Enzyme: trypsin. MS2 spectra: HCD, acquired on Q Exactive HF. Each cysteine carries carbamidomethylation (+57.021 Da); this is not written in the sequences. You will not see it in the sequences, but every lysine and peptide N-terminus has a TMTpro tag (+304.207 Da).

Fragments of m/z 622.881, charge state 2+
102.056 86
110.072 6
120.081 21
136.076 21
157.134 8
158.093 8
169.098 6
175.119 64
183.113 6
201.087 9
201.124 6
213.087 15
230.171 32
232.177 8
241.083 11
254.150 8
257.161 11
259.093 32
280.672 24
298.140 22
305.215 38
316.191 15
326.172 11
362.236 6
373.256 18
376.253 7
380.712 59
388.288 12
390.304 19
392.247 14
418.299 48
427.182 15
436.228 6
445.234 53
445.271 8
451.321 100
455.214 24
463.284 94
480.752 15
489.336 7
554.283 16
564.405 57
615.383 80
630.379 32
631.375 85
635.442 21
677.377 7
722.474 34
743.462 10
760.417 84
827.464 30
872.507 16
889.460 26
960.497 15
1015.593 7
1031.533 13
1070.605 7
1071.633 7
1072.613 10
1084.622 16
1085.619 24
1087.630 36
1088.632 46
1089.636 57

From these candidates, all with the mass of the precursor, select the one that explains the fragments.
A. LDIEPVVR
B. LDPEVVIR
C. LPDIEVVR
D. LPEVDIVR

Option C: LPDIEVVR.

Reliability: near certain
Marked peaks: 175.119 -> y1 | 373.256 -> y3 | 615.383 -> y5 | 827.464 -> y7 | 418.299 -> b1 | 630.379 -> b3 | 743.462 -> b4 | 872.507 -> b5 | 158.093 -> y1-NH3 | 257.161 -> y2-NH3 | 390.304 -> a1 | 102.056 -> imm(E) | 305.215 -> whole tag